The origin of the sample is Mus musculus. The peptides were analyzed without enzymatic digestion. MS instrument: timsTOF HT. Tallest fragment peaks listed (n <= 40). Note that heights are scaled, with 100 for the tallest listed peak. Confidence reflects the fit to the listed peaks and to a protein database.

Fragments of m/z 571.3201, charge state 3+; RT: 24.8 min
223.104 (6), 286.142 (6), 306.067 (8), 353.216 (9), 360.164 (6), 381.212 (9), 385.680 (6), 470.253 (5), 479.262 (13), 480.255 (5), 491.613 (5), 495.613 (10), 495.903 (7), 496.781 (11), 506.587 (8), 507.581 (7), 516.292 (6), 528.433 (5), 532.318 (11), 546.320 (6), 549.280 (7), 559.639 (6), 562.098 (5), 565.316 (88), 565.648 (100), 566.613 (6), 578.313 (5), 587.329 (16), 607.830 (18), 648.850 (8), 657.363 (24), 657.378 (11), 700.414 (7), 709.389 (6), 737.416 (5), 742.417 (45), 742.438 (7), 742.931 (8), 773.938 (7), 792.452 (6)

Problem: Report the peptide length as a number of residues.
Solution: The peptide has 15 residues.

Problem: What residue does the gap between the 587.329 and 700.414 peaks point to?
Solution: It works out to 113.085, which fits leucine or isoleucine (L/I) (residue mass 113.084).

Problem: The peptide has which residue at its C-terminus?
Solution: F, phenylalanine.

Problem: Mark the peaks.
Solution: b3 = 286.142; y3 = 360.164; b4-H2O = 381.212; y8-H2O++ = 470.253; y8++ = 479.262; precursor-H2O+++ = 565.316; precursor-NH3+++ = 565.648; y5 = 587.329; y10++ = 607.830; y11-NH3++ = 648.850; y11++ = 657.363; y6 = 700.414; b7-H2O = 737.416; y13++ = 742.417; b14++ = 773.938

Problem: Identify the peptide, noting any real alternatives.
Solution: EVGIVKEEQLKVHGF (confident)

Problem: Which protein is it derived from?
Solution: Eukaryotic translation initiation factor 1b (Eif1b, Q9CXU9), residues 99 to 113.